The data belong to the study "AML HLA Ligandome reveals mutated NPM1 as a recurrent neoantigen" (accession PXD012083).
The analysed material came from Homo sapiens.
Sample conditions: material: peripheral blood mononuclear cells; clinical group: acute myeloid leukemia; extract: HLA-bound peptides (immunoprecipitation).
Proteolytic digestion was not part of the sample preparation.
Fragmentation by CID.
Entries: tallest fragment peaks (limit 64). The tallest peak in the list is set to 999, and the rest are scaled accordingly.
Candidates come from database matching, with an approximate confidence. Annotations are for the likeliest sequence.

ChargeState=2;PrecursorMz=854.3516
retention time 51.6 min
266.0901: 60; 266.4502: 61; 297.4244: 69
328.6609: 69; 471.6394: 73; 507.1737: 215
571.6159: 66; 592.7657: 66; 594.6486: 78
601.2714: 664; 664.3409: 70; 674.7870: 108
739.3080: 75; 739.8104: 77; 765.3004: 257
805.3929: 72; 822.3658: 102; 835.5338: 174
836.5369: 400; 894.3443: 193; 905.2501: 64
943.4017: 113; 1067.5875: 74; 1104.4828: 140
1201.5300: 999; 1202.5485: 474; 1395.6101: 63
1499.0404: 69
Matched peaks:
765.3004,y7
894.3443,y8 +E
1104.4828,y10 +PL
1201.5300,y11 +P
601.2714,y11(2+)
674.7870,y12(2+) +M(ox)
739.3080,y13(2+) +E
507.1737,b4
943.4017,b8
739.8104,y13(2+) 13C
Interpretation: TEEM(ox)PPLEGDDDTSR, 0.90
Modified residues: oxidation on M4 | Chemical formula: C67H106N18O32S | Monoisotopic mass: 1706.6941 Da | Bonds covered: 6 of 14 | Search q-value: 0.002 | Precursor neutral mass: 1706.689 Da